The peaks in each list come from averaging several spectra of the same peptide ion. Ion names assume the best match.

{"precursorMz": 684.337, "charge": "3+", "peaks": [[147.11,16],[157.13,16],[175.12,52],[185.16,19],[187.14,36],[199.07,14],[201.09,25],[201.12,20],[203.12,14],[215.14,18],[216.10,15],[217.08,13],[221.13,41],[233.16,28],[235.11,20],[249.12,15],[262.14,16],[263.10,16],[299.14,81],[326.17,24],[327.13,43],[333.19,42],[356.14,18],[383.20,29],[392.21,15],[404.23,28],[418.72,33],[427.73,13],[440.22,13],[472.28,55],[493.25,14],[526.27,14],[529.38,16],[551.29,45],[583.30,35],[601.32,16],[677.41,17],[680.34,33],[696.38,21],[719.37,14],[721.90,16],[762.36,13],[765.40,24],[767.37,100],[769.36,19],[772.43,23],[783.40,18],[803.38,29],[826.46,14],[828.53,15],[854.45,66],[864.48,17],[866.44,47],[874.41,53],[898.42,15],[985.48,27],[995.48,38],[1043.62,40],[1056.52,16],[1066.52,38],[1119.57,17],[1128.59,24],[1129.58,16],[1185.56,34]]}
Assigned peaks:
- y1 +R, 175.12
- y3 +GT, 333.19
- y4 +A, 404.23
- y5 +F, 551.29
- y6 +E, 680.34
- y7 +S, 767.37
- y8 +V, 866.44
- y9 +E, 995.48
- y10 +A, 1066.52
- b6, 526.27
- b7 +G, 583.30
- b8 +L, 696.38
- b9 +S, 783.40
- b9++, 392.21
- b10 +A, 854.45
- b10++, 427.73
- b11 +M, 985.48
- b11++, 493.25
- b12 +A, 1056.52
- b13 +E, 1185.56
- b9-H2O, 765.40
- b9-H2O++, 383.20
- b10-H2O++, 418.72
- a10, 826.46
- internal SE-H2O, 199.07
- internal AE, 201.09
- internal LS, 201.12
- internal SE, 217.08
- internal GSGP, 299.14
Peptide call: RGSGPAGLSAMAEVSEFAGTR
Reliability: 99%
Source protein: tRNA(Ile)-lysidine synthase (tilS, P52097)
Location: 130-150
Species: Escherichia coli

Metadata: organism=Escherichia coli. The fragments were produced by HCD.